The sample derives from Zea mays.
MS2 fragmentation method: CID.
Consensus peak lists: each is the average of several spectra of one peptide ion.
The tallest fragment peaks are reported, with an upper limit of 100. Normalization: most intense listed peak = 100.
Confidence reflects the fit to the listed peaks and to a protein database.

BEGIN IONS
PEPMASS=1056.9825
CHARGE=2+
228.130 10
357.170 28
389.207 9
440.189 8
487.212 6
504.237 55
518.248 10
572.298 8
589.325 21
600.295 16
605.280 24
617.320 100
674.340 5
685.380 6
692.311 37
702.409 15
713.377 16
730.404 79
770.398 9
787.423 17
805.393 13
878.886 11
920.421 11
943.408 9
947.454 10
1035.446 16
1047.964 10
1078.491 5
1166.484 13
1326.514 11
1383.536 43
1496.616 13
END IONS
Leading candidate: NLEFLIGC[Carbamidomethyl]MDDLSSEQNK
ID confidence: near certain, 99%
Molecular formula: C88H141N23O33S2; Intensity explained: 96%; Cleavages seen: 14 of 17; Order not fixed by the main ion series: N1-L2, Q16-K18
Marked peaks:
* 228.130 = b2
* 357.170 = b3
* 389.207 = y3
* 487.212 = b4-17
* 504.237 = b4
* 518.248 = y4
* 589.325 = a5
* 600.295 = b5-17
* 605.280 = y5
* 617.320 = b5
* 692.311 = y6
* 702.409 = a6
* 713.377 = b6-17
* 730.404 = b6
* 770.398 = b7-17
* 787.423 = b7
* 805.393 = y7
* 878.886 = y15^2+
* 920.421 = y8
* 943.408 = y16^2+
* 947.454 = b8
* 1035.446 = y9
* 1047.964 = parent-18^2+
* 1078.491 = b9
* 1166.484 = y10
* 1326.514 = y11
* 1383.536 = y12
* 1496.616 = y13